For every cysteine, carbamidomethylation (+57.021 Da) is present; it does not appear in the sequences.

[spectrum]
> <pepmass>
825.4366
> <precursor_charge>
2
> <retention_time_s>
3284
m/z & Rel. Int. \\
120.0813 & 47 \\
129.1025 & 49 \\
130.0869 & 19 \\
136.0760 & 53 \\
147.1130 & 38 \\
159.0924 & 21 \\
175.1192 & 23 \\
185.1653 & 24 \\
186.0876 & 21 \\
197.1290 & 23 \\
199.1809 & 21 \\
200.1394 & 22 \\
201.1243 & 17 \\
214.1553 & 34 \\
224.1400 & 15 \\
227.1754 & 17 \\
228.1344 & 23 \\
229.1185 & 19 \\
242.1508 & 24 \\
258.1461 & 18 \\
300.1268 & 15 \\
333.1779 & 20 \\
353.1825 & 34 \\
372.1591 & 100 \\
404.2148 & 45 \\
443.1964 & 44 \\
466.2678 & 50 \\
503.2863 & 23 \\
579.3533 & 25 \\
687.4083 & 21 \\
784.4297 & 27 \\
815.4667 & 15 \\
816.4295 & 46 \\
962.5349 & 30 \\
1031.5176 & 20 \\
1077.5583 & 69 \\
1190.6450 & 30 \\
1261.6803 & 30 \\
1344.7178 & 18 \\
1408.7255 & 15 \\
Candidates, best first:
1. QLM(ox)ALDFQALVAGEK | strong
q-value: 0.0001
Ions assigned: 147.11 y1; 333.18 y3; 404.21 y4; 503.29 y5; 687.41 y7; 815.47 y8; 962.53 y9; 1077.56 y10; 1190.65 y11; 1261.68 y12; 1408.73 y13; 242.15 b2; 129.10 y1-18; 130.09 y1-17; 258.15 y2-18; 1344.72 y13-64; 224.14 b2-18; 372.16 b3-17; 443.20 b4-17; 214.16 a2; 816.43 parent-18(2+); 201.12 int(LD-28); 228.13 int(VAG); 229.12 int(LD); 120.08 imm. F

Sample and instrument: The proteins underwent trypsin digestion.